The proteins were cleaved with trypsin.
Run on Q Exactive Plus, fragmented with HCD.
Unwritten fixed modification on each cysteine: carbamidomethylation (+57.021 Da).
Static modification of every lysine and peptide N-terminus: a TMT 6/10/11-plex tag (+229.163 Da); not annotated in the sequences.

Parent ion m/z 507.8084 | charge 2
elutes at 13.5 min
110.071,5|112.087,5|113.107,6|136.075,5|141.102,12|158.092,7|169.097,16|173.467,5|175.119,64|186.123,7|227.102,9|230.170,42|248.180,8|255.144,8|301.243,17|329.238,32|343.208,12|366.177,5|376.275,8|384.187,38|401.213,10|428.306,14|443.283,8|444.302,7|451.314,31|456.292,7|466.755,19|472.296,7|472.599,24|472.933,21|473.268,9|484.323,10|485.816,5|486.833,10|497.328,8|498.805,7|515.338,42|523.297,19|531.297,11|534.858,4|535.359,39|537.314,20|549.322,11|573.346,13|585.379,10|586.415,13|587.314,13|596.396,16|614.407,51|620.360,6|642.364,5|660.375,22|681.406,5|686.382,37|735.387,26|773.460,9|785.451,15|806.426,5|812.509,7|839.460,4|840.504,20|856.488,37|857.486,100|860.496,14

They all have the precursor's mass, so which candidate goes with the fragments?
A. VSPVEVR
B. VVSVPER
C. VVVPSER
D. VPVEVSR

(B)
Matches among the b and y ions: 4 for A, 9 for B, 6 for C and 4 for D.

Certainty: 98%
Peaks accounted for: 112.087 [immonium R-NH3]; 158.092 [y(1)-NH3]; 175.119 [y(1)]; 230.170 [tag ion]; 301.243 [a(1)]; 329.238 [b(1)]; 384.187 [y(3)-NH3]; 401.213 [y(3)]; 428.306 [b(2)]; 497.328 [b(3)-H2O]; 498.805 [prec-H2O++]; 515.338 [b(3)]; 586.415 [a(4)]; 587.314 [y(5)]; 596.396 [b(4)-H2O]; 614.407 [b(4)]; 686.382 [y(6)]; 812.509 [a(6)]; 840.504 [b(6)]